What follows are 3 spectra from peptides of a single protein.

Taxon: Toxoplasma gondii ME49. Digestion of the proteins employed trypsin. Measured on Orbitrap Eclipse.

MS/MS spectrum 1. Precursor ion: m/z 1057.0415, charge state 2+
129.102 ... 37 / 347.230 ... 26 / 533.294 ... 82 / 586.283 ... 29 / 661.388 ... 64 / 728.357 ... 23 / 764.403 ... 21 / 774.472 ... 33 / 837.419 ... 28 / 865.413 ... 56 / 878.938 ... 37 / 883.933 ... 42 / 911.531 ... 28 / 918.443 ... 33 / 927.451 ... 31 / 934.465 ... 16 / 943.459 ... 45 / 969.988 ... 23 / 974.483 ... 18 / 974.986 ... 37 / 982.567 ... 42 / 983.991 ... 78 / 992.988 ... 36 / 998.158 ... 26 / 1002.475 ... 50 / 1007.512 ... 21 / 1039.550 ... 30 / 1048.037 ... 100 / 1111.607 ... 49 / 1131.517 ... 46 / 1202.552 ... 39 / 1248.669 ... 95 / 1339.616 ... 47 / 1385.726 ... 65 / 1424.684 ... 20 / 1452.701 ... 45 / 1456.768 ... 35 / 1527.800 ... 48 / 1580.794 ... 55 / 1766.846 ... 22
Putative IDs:
  VKENDAAHHEAHLKGESIK (prob. 0.99)
Labelled peaks:
- 129.102: y1-H2O
- 347.230: y3
- 533.294: y5
- 586.283: b5
- 661.388: y6
- 728.357: b7
- 764.403: y14++
- 774.472: y7
- 837.419: a8
- 865.413: b8
- 878.938: y16++
- 883.933: b16++
- 911.531: y8
- 918.443: b17-H2O++
- 927.451: b17++
- 934.465: y17-H2O++
- 943.459: y17++
- 974.483: a9
- 974.986: b18-H2O++
- 982.567: y9
- 983.991: b18++
- 1002.475: b9
- 1007.512: y18++
- 1048.037: precursor-H2O++
- 1111.607: y10
- 1131.517: b10
- 1202.552: b11
- 1248.669: y11
- 1339.616: b12
- 1385.726: y12
- 1452.701: b13
- 1456.768: y13
- 1527.800: y14
- 1580.794: b14
- 1766.846: b16

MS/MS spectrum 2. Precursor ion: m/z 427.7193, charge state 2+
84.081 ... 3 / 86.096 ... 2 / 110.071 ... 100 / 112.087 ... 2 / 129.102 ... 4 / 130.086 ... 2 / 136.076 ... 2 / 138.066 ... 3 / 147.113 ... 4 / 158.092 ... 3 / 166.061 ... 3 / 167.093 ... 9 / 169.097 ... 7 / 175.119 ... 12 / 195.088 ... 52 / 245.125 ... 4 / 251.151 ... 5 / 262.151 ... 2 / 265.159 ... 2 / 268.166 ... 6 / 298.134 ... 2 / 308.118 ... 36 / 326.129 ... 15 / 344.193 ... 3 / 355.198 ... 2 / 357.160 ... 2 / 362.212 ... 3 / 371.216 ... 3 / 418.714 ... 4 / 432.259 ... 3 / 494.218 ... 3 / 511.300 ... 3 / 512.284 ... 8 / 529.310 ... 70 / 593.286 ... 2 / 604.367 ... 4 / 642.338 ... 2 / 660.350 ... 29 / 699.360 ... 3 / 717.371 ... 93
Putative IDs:
  HGMPAVSR (prob. 0.99)
Labelled peaks:
- 110.071: H immonium
- 112.087: R-NH3 immonium
- 158.092: y1-NH3
- 167.093: a2
- 169.097: PA internal
- 175.119: y1
- 195.088: b2
- 245.125: y2-NH3
- 262.151: y2
- 265.159: y5++
- 268.166: PAV internal
- 298.134: a3
- 308.118: b3-H2O
- 326.129: b3
- 344.193: y3-NH3
- 355.198: PAVS internal
- 357.160: GMPA internal
- 418.714: precursor-H2O++
- 432.259: y4
- 494.218: b5
- 511.300: y5-H2O
- 512.284: y5-NH3
- 529.310: y5
- 593.286: b6
- 642.338: y6-H2O
- 660.350: y6
- 699.360: y7-H2O
- 717.371: y7

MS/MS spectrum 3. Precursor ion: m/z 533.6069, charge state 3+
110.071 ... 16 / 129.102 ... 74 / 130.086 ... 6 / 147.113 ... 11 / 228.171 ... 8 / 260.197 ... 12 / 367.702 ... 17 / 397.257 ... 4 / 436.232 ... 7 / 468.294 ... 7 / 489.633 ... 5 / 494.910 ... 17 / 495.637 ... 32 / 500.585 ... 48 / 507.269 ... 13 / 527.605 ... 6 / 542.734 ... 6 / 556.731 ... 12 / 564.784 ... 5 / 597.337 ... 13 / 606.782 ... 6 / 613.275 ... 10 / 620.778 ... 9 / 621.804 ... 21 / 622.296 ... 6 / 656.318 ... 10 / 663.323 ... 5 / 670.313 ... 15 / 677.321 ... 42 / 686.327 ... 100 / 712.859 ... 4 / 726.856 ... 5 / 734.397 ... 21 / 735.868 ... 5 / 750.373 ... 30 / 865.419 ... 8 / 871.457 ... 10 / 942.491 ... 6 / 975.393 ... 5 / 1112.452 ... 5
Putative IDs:
  VKENDAAHHEAHLK (prob. 0.99)
Labelled peaks:
- 110.071: H immonium
- 129.102: y1-H2O
- 130.086: y1-NH3
- 147.113: y1
- 228.171: b2
- 260.197: y2
- 367.702: y6++
- 397.257: y3
- 436.232: y7++
- 468.294: y4
- 500.585: y13+++
- 507.269: y9++
- 527.605: precursor-H2O+++
- 564.784: y10++
- 597.337: y5
- 621.804: y11++
- 670.313: b12++
- 677.321: y12-H2O++
- 686.327: y12++
- 726.856: b13++
- 734.397: y6
- 750.373: y13++
- 865.419: b8
- 871.457: y7
- 942.491: y8

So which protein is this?
Ribosomal protein RPL21 (RPL21, A0A125YMU0).

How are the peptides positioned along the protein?
HGMPAVSR (22-29), VKENDAAHHEAHLK (109-122), VKENDAAHHEAHLKGESIK (109-127).

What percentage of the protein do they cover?
27 out of 157 residues (17%).